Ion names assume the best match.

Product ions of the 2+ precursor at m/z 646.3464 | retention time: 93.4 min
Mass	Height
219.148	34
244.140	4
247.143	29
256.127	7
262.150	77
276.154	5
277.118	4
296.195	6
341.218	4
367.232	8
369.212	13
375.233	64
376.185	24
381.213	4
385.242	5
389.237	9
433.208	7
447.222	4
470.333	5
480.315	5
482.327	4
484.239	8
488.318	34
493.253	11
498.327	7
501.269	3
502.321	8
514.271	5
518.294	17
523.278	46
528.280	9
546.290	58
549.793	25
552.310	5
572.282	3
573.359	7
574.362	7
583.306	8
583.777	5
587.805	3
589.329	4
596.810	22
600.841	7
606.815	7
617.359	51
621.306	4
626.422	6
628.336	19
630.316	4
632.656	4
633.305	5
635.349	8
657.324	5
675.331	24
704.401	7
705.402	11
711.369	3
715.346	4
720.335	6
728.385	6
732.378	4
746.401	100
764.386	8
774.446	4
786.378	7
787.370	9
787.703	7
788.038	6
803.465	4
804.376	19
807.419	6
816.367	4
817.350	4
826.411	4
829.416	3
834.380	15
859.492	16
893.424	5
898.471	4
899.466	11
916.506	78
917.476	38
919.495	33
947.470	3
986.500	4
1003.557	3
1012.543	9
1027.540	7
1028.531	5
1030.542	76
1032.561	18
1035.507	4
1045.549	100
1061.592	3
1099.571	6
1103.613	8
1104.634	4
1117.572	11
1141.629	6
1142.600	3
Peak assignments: {"219.148": "a2", "244.140": "y2-H2O", "247.143": "b2", "262.150": "y2", "277.118": "FQ(deam) internal", "375.233": "y3", "376.185": "b3", "433.208": "b4", "447.222": "FQ(deam)GL internal", "488.318": "y4", "514.271": "y9-H2O^2", "518.294": "a5", "523.278": "y9^2", "528.280": "b5-H2O", "546.290": "b5", "587.805": "y10-H2O^2", "596.810": "y10^2", "617.359": "y5", "657.324": "b6-H2O", "675.331": "b6", "728.385": "y6-H2O", "746.401": "y6", "804.376": "b7", "859.492": "y7", "916.506": "y8", "1027.540": "y9-H2O", "1028.531": "y9-NH3", "1030.542": "b9", "1045.549": "y9", "1099.571": "b10-H2O", "1117.572": "b10"}
Match: VFQ(deam)GLQ(deam)ELLSR
P(correct): 99%
Modifications: deamidation on Q3 and deamidation on Q6
Formula: C58H94N14O19
Calculated mass: 1290.6820 Da
Precursor mass error: -2.9 ppm
Bonds covered: 10 of 10
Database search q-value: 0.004
Residues the ladder does not order: none

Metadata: The digesting enzyme was trypsin. Mass spectrometer LTQ Orbitrap Velos, fragmentation CID.